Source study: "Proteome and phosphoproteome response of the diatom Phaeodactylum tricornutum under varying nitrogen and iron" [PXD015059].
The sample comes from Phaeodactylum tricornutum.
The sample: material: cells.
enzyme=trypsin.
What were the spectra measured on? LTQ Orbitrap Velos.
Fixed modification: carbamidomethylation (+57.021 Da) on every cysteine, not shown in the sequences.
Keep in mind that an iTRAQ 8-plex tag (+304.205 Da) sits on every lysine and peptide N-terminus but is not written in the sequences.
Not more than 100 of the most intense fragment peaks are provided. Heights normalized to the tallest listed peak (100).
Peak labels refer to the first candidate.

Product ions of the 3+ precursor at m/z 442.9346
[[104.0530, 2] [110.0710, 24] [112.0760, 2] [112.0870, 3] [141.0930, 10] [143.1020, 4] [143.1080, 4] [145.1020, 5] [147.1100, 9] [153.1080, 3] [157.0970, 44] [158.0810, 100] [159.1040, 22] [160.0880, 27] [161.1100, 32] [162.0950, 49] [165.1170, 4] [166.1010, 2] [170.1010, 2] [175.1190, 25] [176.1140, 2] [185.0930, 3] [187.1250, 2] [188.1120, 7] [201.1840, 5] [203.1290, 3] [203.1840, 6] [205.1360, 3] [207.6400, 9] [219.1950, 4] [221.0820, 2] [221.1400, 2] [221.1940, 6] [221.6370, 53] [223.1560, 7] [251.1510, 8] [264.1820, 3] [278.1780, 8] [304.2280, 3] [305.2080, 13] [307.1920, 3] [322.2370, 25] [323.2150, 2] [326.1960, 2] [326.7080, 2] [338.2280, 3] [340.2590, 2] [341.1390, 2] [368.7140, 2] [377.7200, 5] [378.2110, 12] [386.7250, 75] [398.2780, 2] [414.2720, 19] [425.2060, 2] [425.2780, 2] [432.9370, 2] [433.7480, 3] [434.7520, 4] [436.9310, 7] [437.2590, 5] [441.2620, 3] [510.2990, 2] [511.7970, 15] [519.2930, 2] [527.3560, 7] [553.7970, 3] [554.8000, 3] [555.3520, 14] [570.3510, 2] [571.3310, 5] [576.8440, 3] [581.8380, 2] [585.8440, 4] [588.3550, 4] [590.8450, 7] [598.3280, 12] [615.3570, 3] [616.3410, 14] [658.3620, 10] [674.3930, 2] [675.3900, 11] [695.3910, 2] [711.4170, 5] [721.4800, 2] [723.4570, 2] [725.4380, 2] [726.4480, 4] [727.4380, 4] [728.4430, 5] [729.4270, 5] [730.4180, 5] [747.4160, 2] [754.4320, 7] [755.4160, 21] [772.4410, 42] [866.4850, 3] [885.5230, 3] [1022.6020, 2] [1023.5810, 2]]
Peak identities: 386.7250 y7++, 221.6370 b1++, 772.4410 y7, 175.1190 y1, 110.0710 imm(H), 755.4160 y7-NH3, 414.2720 a1, 555.3520 b2, 598.3280 internal-PSGSIR, 378.2110 y7-NH3++, 675.3900 y6, 658.3620 y6-NH3, 278.1780 b2++, 436.9310 precursor-H2O+++, 754.4320 y7-H2O, 527.3560 a2, 437.2590 precursor-NH3+++, 377.7200 y7-H2O++, 571.3310 y5-NH3, 434.7520 y8-NH3++, 588.3550 y5, 885.5230 y8, 112.0870 imm(R-NH3), 576.8440 b8++, 570.3510 y5-H2O, 326.7080 b3++
Plausible peptides:
1. HLPSGSIRR	probable
PTMs: only the fixed ones; Formula: C50[13C]7H99N20[15N]O15; Precursor mass error: -1.1 ppm; Matched intensity: 40%; Source protein: 60S ribosomal protein L34 (PTTT1_LOCUS48742, A0A8J9SEQ3); Residues: 58-66